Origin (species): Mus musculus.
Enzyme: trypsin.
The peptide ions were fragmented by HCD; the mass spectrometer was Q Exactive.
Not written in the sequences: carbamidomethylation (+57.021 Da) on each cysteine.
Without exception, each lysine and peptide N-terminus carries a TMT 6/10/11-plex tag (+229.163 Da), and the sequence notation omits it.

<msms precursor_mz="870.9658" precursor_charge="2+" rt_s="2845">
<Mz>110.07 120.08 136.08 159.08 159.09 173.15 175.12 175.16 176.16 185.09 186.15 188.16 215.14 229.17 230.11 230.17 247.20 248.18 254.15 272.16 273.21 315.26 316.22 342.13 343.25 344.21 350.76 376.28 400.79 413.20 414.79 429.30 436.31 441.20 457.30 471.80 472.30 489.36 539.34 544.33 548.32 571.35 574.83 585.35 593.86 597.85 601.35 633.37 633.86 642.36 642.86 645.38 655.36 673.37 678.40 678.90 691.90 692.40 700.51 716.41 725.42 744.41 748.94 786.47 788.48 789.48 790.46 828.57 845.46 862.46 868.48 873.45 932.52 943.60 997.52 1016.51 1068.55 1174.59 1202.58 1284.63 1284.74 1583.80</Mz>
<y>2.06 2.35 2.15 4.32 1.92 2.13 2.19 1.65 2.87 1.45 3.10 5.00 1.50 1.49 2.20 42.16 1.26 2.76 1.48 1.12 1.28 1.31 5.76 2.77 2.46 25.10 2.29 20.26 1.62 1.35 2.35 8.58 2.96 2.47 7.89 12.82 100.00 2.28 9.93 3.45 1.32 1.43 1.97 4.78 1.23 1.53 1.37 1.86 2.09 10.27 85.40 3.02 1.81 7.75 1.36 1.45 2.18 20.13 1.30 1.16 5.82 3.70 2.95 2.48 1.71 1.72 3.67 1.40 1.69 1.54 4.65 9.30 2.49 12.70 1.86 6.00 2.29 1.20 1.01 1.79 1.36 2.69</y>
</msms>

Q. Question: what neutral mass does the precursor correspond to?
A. (m/z − 1.00728) × 2 = 1739.917 Da.

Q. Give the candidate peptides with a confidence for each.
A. NISEAEE(+14.02)WYK
Conf.: 90%
Not ruled out: -

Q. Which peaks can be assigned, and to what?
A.
- 136.08: imm. Y
- 159.09: imm. W
- 230.17: tag ion
- 316.22: a1
- 344.21: b1
- 376.28: y1
- 429.30: a2
- 457.30: b2
- 539.34: y2
- 544.33: b3
- 645.38: a4
- 655.36: b4-H2O
- 673.37: b4
- 716.41: a5
- 725.42: y3
- 744.41: b5
- 845.46: a6
- 862.46: precursor-NH3 2+
- 868.48: y4
- 873.45: b6
- 997.52: y5
- 1016.51: b7
- 1068.55: y6
- 1174.59: a8
- 1202.58: b8
- 1284.63: y8

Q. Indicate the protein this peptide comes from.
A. Desmin (Des, P31001), residues 287 to 296.

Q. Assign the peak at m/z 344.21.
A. Assignment for m/z 344.21: b1, i.e. the first residue (N), charge 1+.